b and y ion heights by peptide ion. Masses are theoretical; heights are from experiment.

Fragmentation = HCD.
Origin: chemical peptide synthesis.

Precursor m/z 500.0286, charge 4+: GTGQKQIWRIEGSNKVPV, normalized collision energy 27
118.086 3 y1
159.076 14 b2
215.139 100 y2
314.207 4 y3
442.302 2 y4
472.251 2 b5
528.291 2 b9^2+
549.817 2 y10^2+
551.986 3 y14^3+
584.833 2 b10^2+
594.672 4 y15^3+
594.992 24 b16^3+
600.310 10 b6
613.679 35 y16^3+
627.343 10 b17^3+
642.857 16 y11^2+
647.362 2 y17^3+
649.354 4 b11^2+
677.865 6 b12^2+
699.399 6 y12^2+
700.399 3 y7
713.394 2 b7
721.381 4 b13^2+
763.428 11 y13^2+
778.402 6 b14^2+
842.450 7 b15^2+

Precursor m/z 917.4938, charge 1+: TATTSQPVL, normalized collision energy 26
173.092 5 b2
231.170 7 y2
274.140 11 b3
328.223 100 y3
375.187 17 b4
456.282 28 y4
462.219 16 b5
543.314 7 y5
590.278 100 b6
644.361 6 y6
687.331 11 b7
745.409 11 y7
786.399 20 b8

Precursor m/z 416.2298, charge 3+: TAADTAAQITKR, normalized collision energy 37
173.092 69 b2
175.119 45 y1
244.129 7 b3
303.214 12 y2
323.206 2 y5^2+
358.724 14 y6^2+
359.156 15 b4
394.243 11 y7^2+
404.262 46 y3
444.767 9 y8^2+
460.204 2 b5
502.280 5 y9^2+
517.346 57 y4
531.241 2 b6
537.799 3 y10^2+
645.404 62 y5
716.441 100 y6
787.478 51 y7
888.526 20 y8
1003.553 10 y9

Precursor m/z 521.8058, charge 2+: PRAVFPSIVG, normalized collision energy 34
175.108 58 y2
254.161 2 b2
286.171 2 b5^2+
288.192 1 y3
325.198 1 b3
334.698 12 b6^2+
378.214 13 b7^2+
424.267 7 b4
434.756 3 b8^2+
472.277 2 y5
571.335 34 b5
755.420 72 b7
868.504 100 b8